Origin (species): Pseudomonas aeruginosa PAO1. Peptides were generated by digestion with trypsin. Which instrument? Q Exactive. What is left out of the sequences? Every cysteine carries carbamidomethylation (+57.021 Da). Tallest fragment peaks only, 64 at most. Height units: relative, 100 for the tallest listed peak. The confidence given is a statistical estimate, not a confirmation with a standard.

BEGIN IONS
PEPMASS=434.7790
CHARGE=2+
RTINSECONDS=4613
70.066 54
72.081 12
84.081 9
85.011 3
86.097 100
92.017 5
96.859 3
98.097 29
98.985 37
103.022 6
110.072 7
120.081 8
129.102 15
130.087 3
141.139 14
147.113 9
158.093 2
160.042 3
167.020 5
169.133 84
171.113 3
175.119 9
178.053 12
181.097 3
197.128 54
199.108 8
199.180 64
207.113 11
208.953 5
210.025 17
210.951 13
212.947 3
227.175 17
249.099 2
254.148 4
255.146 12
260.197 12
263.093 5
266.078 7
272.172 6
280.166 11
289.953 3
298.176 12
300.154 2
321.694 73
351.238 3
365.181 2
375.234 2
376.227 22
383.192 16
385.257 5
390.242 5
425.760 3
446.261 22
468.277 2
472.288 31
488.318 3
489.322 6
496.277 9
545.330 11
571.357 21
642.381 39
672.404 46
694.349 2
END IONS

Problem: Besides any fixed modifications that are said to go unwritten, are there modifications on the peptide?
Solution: Nope.

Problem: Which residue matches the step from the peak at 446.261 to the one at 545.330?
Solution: Spacing 99.069 -> valine (V), residue mass 99.068.

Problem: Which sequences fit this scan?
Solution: LLPVGELK
ID confidence: good

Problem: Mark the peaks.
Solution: immonium L/I at 86.097, int. PV-CO at 169.133, y6++ at 321.694, a2 at 199.180, int. PV at 197.128, immonium P at 70.066, y6 at 642.381, y4 at 446.261, b2 at 227.175, int. PVGE at 383.192, y1-H2O at 129.102, immonium V at 72.081, y2 at 260.197, y5 at 545.330, immonium K-NH3 at 84.081, int. PVGEL at 496.277, y1 at 147.113, int. PVG at 254.148, y1-NH3 at 130.087, int. GEL at 300.154

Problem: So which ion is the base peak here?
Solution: m/z: 86.097 | Ion: immonium L/I | Description: the immonium ion of leucine or isoleucine

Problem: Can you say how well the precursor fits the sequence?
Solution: With a calculated m/z of 434.7788, the error comes to +0.6 ppm.

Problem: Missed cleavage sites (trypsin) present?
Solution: No site was missed.

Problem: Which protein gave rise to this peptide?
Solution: UDP-N-acetylmuramoylalanine--D-glutamate ligase (murD, Q9HVZ9), residues 262 to 269.